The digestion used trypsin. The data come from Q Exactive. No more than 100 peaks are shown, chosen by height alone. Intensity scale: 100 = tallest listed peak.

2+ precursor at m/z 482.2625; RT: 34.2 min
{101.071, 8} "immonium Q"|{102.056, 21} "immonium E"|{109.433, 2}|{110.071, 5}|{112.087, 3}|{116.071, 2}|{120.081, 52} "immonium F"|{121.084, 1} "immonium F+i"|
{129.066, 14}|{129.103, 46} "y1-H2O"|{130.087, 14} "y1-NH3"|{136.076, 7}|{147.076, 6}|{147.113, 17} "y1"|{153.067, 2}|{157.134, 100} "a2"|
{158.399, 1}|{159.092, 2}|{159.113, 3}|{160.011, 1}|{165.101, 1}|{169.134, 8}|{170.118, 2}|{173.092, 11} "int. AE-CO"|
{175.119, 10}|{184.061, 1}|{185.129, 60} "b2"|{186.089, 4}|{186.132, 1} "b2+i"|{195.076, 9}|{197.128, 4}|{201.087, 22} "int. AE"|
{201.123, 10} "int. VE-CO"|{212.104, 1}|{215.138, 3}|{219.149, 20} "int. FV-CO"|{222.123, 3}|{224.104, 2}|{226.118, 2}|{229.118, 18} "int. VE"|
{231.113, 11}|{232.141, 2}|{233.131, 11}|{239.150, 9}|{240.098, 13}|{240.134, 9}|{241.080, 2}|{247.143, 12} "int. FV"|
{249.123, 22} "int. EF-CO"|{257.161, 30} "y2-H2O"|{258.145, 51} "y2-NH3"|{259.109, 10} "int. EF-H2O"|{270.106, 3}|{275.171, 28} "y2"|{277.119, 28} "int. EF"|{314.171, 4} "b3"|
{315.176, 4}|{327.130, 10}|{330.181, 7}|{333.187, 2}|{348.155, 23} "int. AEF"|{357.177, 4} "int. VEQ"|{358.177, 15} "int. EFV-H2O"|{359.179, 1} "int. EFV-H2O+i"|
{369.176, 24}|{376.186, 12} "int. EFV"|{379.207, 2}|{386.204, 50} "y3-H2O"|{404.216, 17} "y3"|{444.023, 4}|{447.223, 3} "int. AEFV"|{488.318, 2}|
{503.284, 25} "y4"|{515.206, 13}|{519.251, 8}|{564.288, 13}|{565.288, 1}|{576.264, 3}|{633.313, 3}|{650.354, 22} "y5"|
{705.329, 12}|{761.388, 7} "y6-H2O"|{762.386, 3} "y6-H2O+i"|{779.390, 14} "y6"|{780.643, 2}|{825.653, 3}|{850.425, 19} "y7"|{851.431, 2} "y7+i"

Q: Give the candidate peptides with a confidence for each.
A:
#1 LAEFVEQK (99%)

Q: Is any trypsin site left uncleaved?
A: None.